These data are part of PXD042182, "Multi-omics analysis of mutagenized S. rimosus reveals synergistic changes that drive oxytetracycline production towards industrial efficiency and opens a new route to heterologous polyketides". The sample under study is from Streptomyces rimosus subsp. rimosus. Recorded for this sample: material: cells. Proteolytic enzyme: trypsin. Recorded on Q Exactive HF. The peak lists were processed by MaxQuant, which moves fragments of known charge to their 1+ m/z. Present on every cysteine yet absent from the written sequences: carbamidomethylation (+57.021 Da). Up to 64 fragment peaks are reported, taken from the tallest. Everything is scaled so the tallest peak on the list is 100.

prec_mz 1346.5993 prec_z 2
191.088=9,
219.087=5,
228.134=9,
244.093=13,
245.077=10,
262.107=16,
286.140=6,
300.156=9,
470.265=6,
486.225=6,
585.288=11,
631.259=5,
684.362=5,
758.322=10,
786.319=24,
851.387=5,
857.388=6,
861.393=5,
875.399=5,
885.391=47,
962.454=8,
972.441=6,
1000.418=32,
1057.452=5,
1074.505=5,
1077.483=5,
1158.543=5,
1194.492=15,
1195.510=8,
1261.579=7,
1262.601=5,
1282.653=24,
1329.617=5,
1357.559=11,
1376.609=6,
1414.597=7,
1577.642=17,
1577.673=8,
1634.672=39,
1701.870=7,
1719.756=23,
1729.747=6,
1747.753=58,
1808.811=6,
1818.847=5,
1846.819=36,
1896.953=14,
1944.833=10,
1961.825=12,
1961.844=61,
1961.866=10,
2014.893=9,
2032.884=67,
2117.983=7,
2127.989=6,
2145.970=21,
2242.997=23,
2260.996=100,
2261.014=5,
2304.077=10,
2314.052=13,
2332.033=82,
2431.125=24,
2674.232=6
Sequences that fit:
1. TCTGTQHVN(+0.98)GHYGYGIVDALDAVQD (99%)
Formula: C114H170N32O42S | Error: -1.1 ppm | Intensity explained: 76% | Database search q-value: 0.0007 | From protein: Thermophilic serine proteinase (SRIMR7_31970, A0ABY3Z8Z8) | Location: 483-507 | Protein's organism: Streptomyces rimosus | Order taken from the database: T1-H7, G10-H11, Q24-D25
Marked peaks: 2260.996 (b21) | 2332.033 (b22) | 2032.884 (b19) | 1961.844 (b18) | 1747.753 (b16) | 885.391 (b8) | 1634.672 (b15) | 1846.819 (b17) | 1000.418 (b9) | 786.319 (b7) | 2431.125 (b23) | 1719.756 (a16) | 2242.997 (b21-H2O) | 2145.970 (b20) | 1577.642 (b14) | 262.107 (y2) | 1194.492 (b11) | 244.093 (y2-H2O) | 1357.559 (b12) | 245.077 (y2-NH3) | 1944.833 (b18-NH3) | 758.322 (a7) | 300.156 (int DAL) | 2014.893 (b19-H2O) | 228.134 (int VQ) | 1414.597 (b13) | 2117.983 (a20) | 286.140 (int VDA) | 1729.747 (b16-H2O) | 631.259 (b6-H2O)